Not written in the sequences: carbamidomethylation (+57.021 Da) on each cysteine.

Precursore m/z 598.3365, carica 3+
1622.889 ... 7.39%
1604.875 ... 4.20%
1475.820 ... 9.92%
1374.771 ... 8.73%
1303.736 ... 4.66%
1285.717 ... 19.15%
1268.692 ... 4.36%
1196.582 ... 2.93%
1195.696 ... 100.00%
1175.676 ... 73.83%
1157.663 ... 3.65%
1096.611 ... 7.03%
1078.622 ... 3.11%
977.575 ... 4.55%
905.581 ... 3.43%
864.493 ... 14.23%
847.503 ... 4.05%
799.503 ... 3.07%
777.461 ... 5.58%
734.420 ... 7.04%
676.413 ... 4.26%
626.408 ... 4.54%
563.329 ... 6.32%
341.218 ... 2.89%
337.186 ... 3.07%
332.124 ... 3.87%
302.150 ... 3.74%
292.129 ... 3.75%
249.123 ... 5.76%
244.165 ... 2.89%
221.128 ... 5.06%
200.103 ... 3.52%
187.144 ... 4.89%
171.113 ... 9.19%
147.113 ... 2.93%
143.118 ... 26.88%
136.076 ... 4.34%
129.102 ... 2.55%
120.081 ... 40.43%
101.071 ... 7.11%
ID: GLFTAQPTLSTLYRPK, 0.99
Formula: C83H133N21O23 | Precursor mass error: -0.4 ppm | Matched intensity: 64% | Bonds covered: 13 of 15 | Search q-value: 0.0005
Fragment assignments: y10+ (1175.676), imm(F) (120.081), a2+ (143.118), y11-H2O+ (1285.717), y7+ (864.493), y13+ (1475.820), b2+ (171.113), y12+ (1374.771), y14+ (1622.889), imm(Q) (101.071), y4+ (563.329), FT internal (249.123), y6+ (777.461), FT-CO internal (221.128), y11+ (1303.736), y8+ (977.575), imm(Y) (136.076), y5+ (676.413), y14-H2O+ (1604.875), y10-H2O+ (1157.663), AQ internal (200.103), y9+ (1078.622), y1+ (147.113), y2+ (244.165), y1-H2O+ (129.102)

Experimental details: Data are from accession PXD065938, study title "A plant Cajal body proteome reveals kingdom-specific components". organism=Nicotiana benthamiana. Sample details: material: leaf nuclear fractions and isolated Cajal bodies; extract: fluorescence-activated sorted nuclei and particles, crosslink reversed; method: label-free, Orbitrap Exploris 480, top20 HCD; pooled peak list. The sample was digested using trypsin. The peak lists were processed by MaxQuant, which moves fragments of known charge to their 1+ m/z.